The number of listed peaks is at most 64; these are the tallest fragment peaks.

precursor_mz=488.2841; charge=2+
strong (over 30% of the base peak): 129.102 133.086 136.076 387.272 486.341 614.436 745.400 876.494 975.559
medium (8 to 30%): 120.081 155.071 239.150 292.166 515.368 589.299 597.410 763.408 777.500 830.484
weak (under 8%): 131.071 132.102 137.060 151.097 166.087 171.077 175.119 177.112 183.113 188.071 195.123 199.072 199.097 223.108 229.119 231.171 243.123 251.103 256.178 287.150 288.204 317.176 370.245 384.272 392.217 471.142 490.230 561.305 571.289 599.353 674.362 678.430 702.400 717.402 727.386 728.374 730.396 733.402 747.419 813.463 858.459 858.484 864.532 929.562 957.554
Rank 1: [Gln->pyro-Glu]-QSYKVRLV
Reliability: almost certain, 99%
Runners-up: nothing close
Error: -1.3 ppm | Bonds covered: 7 of 7 | Protein match: Probable ATP-dependent RNA helicase DDX60 (DDX60, Q8IY21) | Location: 970-977 | Measured neutral mass: 974.554 Da
Identified fragments:
136.08 → immonium Y
171.08 → a2
199.07 → b2
223.11 → int. SY-28
231.17 → y2
251.10 → int. SY
256.18 → int. VR
292.17 → int. YK
370.25 → y3-17
384.27 → int. KVR
387.27 → y3
486.34 → y4
490.23 → b4
561.31 → a5
571.29 → b5-18
589.30 → b5
597.41 → y5-17
614.44 → y5
717.40 → a6
727.39 → b6-18
728.37 → b6-17
745.40 → b6
777.50 → y6
830.48 → a7
858.48 → b7
864.53 → y7
975.56 → parent

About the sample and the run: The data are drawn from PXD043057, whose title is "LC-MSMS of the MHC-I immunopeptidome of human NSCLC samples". Biological source: Homo sapiens. Experimental condition: material: lung tumor tissue; clinical group: non-small cell lung carcinoma; extract: MHC class I immunoprecipitation (W6/32), eluted peptides. Measurement was carried out with no protease digestion. The measurements were made on orbitrap.